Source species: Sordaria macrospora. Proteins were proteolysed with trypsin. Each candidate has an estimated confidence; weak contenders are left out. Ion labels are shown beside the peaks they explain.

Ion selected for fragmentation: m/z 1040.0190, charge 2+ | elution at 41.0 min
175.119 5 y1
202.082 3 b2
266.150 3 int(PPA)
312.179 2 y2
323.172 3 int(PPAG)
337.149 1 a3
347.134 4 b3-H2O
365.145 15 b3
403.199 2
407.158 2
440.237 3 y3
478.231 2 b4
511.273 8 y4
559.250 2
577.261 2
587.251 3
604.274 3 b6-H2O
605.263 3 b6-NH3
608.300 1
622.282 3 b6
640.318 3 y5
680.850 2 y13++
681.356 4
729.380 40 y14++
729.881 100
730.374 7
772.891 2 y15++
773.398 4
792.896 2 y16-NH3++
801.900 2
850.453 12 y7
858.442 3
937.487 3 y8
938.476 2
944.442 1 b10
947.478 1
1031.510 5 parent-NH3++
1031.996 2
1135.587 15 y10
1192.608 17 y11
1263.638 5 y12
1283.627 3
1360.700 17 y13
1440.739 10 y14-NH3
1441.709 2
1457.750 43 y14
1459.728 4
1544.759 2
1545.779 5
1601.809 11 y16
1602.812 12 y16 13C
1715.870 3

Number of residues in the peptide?
Residues: 20.

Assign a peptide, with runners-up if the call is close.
{"NSYLGSPPAGPTSPLEAQHR": "confident"}

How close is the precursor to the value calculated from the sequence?
By calculation the m/z is 1040.0163, which means an error of +2.6 ppm.

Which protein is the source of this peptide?
Glc8 protein (SMACR_07952, A0A8S8ZSQ0), residues 27 to 46.